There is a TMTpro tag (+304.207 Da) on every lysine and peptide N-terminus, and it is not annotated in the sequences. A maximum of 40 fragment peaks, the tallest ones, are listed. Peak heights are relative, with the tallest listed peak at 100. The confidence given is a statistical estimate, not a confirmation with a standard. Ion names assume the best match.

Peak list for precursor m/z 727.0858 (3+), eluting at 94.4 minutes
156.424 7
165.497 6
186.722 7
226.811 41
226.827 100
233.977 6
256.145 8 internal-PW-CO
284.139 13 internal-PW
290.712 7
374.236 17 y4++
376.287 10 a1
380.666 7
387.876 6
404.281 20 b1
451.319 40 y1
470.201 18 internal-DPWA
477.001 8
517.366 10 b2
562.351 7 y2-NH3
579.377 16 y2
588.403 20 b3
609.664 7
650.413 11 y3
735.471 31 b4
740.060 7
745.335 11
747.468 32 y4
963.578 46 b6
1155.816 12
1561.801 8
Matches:
* VLAFLDPWADPAQK (0.99)
Calculated monoisotopic mass: 2178.2334 Da
Precursor mass error: +1.0 ppm
Intensity explained: 56%
Bonds covered: 9 of 13
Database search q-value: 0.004
Precursor neutral mass: 2178.236 Da
Residues whose order the peaks leave open: L5-D6, P7-D10

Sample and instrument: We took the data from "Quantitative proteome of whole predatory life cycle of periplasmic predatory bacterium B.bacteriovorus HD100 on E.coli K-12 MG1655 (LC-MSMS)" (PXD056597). Origin (species): Bdellovibrio bacteriovorus HD100. Experimental condition: strain: HD100 and K-12 MG1655; material: cell pellet; genotype: wild type; medium: Ca/HEPES buffer. Cleavage enzyme: trypsin. The peptides were measured on Orbitrap Fusion Lumos.